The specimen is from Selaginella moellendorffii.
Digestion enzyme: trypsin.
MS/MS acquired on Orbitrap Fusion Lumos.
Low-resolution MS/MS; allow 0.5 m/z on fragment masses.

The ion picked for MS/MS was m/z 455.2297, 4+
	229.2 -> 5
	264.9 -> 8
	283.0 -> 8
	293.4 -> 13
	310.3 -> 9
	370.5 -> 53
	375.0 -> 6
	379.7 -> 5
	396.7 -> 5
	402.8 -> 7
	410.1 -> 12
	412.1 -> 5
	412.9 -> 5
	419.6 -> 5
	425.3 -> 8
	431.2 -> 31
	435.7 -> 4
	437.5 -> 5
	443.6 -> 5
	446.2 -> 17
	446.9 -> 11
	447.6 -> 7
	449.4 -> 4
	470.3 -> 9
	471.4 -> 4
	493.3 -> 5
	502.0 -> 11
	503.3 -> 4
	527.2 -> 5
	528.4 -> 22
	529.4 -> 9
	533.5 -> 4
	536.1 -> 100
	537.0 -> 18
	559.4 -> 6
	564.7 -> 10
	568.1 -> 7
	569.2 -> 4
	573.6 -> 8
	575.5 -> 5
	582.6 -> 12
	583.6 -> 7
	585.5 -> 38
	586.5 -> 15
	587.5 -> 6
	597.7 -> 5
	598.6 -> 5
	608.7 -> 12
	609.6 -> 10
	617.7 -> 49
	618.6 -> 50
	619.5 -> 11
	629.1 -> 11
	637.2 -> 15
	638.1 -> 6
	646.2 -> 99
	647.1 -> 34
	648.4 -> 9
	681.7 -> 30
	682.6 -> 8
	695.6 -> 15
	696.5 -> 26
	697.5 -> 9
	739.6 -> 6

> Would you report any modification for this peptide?
Modifications to report: none.

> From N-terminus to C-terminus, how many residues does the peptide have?
The peptide is 15 residues long.

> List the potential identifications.
- KPDEITKEEYGAFYK | 99%

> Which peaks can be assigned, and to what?
y4²⁺ (264.9) | y2 (310.3) | b11³⁺ (431.2) | b4 (470.3) | y4 (528.4) | y4 13C (529.4) | b9²⁺ (536.1) | y5 (585.5) | y5 13C (586.5) | b10²⁺ (617.7) | y10²⁺ (618.6) | b11²⁺ (646.2) | b12²⁺ (681.7)

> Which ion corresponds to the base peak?
m/z 536.1 is identified as b9²⁺, representing the first 9 residues (KPDEITKEE), charge 2+.

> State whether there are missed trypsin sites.
Missed cleavages: 1; C-terminal to K7.

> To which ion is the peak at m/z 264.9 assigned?
m/z 264.9, ion y4²⁺, the last 4 residues (AFYK), charge 2+.

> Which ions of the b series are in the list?
b4, b9, b10, b11 and b12.